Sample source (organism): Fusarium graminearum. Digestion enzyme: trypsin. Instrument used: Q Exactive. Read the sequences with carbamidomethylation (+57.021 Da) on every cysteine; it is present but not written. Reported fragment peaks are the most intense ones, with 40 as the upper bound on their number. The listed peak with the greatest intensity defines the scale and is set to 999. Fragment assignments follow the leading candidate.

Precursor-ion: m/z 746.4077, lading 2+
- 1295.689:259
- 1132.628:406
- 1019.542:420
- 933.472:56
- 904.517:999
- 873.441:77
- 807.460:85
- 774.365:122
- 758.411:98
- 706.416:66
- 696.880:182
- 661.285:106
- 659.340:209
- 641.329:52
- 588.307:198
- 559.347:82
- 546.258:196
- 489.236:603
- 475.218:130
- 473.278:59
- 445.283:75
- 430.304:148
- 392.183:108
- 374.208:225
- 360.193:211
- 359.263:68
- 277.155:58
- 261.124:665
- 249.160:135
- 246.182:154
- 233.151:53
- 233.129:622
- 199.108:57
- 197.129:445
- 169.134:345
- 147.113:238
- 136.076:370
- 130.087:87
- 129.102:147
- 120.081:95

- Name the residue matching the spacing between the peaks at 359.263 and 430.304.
  Gap: 71.041 | Match: alanine (A) | Residue mass: 71.037

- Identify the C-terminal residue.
  Lysine, i.e. K.

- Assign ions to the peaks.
  147.11 -> y(1) +K; 246.18 -> y(2) +V; 359.26 -> y(3) +L; 430.30 -> y(4) +A; 559.35 -> y(5) +E; 706.42 -> y(6) +F; 807.46 -> y(7) +T; 904.52 -> y(8) +P; 1019.54 -> y(9) +D; 1132.63 -> y(10) +L; 1295.69 -> y(11) +Y; 696.88 -> y(12)^2 +P; 197.13 -> b(2) +VP; 360.19 -> b(3) +Y; 473.28 -> b(4) +L; 588.31 -> b(5) +D; 933.47 -> b(8) +PTF; 129.10 -> y(1)-H2O; 130.09 -> y(1)-NH3; 169.13 -> a(2); 445.28 -> a(4); 199.11 -> internal PT; 233.13 -> internal PY-CO; 249.16 -> internal YL-CO; 261.12 -> internal PY; 277.16 -> internal YL; 374.21 -> internal PYL; 392.18 -> internal YLD; 475.22 -> internal PTFE; 489.24 -> internal PYLD; 546.26 -> internal PTFEA; 659.34 -> internal PTFEAL; 120.08 -> Imm-F; 136.08 -> Imm-Y

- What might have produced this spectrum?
  1. VPYLDPTFEALVK, very high

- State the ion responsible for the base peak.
  The signal at m/z 904.517 is annotated y(8): the last 8 residues (PTFEALVK), charge 1+.

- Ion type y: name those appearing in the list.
  y1, y2, y3, y4, y5, y6, y7, y8, y9, y10, y11 and y12.